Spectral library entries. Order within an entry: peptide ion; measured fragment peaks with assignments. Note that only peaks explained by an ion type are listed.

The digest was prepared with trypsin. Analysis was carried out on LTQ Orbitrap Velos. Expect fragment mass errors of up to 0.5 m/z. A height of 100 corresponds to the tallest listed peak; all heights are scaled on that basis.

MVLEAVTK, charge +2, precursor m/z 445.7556
203.0:22% [a2] 231.0:25% [b2] 248.1:1% [y2] 344.1:4% [b3] 436.5:4% [parent-H2O++] 473.1:1% [b4] 547.2:8% [y5] 548.1:1% [y5 isotope] 660.3:100% [y6] 661.2:19% [y6 isotope]
744.3:2% [b7] 759.4:11% [y7] 760.3:2% [y7 isotope]
Est. probability: 0.99